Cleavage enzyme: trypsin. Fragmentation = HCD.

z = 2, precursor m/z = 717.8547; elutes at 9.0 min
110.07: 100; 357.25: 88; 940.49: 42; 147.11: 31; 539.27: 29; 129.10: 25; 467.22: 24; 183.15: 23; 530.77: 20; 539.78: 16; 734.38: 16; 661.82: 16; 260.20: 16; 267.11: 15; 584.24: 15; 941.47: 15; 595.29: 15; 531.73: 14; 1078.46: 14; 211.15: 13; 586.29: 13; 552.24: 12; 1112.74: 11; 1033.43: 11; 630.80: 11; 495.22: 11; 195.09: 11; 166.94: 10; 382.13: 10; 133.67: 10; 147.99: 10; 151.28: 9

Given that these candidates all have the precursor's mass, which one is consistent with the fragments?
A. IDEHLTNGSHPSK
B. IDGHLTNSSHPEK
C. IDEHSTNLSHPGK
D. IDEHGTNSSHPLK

IDEHGTNSSHPLK, labeled D.

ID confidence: confident
Peak annotations: {"Imm-H": 110.07, "y1-H2O": 129.10, "y1": 147.11, "internal PL-CO": 183.15, "internal HG": 195.09, "internal PL": 211.15, "y2": 260.20, "internal EH": 267.11, "y3": 357.25, "internal DEH": 382.13, "a4": 467.22, "b4": 495.22, "y10-NH3²⁺": 530.77, "y10²⁺": 539.27, "b5": 552.24, "y11-NH3²⁺": 595.29, "y9": 940.49, "b10": 1078.46}